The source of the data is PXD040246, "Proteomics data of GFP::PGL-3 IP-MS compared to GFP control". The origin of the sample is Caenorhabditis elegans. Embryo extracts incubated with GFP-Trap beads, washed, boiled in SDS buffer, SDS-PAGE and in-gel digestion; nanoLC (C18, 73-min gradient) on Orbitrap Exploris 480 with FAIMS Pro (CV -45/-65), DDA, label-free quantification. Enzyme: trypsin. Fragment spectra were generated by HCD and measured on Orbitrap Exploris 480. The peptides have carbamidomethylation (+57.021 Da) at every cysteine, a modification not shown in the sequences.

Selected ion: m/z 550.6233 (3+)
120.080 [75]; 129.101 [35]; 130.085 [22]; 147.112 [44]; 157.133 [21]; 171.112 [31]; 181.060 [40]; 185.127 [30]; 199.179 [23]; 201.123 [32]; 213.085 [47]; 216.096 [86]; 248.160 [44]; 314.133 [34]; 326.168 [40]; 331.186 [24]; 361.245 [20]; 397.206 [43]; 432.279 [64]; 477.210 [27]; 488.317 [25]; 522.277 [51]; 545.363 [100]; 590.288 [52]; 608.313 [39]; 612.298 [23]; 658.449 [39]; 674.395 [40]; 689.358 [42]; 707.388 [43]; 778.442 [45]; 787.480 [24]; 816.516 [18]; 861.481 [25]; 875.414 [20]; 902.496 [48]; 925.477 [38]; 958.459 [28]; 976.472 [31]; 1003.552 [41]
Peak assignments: {"120.080": "F immonium", "129.101": "y1-18", "130.085": "y1-17", "147.112": "y1", "216.096": "b2", "326.168": "internal PDL", "397.206": "internal PDLA", "612.298": "b6", "778.442": "y7", "861.481": "y8-64", "925.477": "y8"}
Top hit: SQPDLAIM(+15.99)AVNTFVK (prob. 0.90)
PTMs: oxidation on M8
Chemical formula: C73H120N18O23S
Monoisotopic mass: 1648.8494 Da
Mass error: -0.8 ppm
Explained intensity: 31%
Bond coverage: 5 of 14
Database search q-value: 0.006
Protein: AP complex subunit beta (apb-1, Q9N4F3)
Protein positions: 79-93
Precursor neutral mass: 1648.848 Da
Stretches of unproven order: S1-Q2, P3-A6, A9-V14